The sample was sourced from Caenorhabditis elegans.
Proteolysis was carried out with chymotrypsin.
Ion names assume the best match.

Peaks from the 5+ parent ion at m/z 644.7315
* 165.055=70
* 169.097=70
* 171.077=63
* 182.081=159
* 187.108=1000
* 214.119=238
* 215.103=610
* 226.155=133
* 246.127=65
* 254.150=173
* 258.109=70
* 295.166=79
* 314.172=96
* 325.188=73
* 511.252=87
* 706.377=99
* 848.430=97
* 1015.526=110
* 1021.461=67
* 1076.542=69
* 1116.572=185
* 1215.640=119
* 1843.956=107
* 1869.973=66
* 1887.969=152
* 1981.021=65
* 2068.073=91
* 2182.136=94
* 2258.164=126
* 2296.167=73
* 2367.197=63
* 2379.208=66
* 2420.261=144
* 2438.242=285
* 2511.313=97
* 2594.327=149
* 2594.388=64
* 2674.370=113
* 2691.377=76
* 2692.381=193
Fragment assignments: 182.081 y1, 295.166 y2, 706.377 y6, 1015.526 y9, 1116.572 y10, 1215.640 y11, 1843.956 y17, 1981.021 y18, 2068.073 y19, 2296.167 y21, 2367.197 y22, 2438.242 y23, 2594.327 y25, 2691.377 y26, 215.103 b2, 314.172 b3, 2674.370 y26-NH3, 511.252 b5-H2O, 2258.164 b23-H2O, 187.108 a2, 214.119 internal VN, 226.155 internal PK, 254.150 internal PGV, 258.109 internal AAD, 325.188 internal PGVA, 2692.381 y26 M+1
Possible peptides: {"DVVNTPGVAADLSHIDSNAKVTAHTGPKELY": "secure, 99%"}
PTMs: none
Monoisotopic mass: 3218.6208 Da
Mass error: +0.1 ppm
Intensity explained: 79%
Cleavages seen: 16 of 30
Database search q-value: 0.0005
Organism: Caenorhabditis elegans
Stretches of unproven order: D1-V2, N4-T5, G7-V8, D11-L12, I15-K20, A23-T25, G26-E29